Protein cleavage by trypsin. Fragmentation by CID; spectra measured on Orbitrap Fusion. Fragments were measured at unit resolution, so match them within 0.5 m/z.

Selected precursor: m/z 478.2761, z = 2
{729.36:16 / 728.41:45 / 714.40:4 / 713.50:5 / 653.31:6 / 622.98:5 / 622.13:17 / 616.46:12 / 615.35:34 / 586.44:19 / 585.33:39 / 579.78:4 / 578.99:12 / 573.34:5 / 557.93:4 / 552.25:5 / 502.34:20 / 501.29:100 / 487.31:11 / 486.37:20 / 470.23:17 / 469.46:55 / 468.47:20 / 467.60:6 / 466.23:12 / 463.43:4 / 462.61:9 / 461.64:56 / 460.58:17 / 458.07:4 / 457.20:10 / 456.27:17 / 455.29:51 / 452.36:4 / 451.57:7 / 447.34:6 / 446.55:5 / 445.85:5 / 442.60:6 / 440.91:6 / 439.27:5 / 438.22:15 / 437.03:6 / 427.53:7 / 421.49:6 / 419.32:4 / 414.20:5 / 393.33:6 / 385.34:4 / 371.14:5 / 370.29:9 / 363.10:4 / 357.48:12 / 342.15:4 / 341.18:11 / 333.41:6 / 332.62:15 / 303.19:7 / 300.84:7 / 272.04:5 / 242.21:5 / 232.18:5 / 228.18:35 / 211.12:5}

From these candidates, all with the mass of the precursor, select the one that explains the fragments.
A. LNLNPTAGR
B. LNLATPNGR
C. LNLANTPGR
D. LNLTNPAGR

Select A (LNLNPTAGR). b and y ions matched in the spectrum: 11 for A, 6 for B, 6 for C and 9 for D.

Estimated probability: 99%
Matched peaks: 211.12: b2-NH3, 228.18: b2, 232.18: y2, 303.19: y3, 341.18: b3, 438.22: b4-NH3, 439.27: b4-NH3 13C, 455.29: b4, 456.27: b4 13C, 469.46: prec-H2O^2+, 501.29: y5, 502.34: y5 13C, 552.25: b5, 615.35: y6, 616.46: y6 13C, 653.31: b6, 728.41: y7, 729.36: y7 13C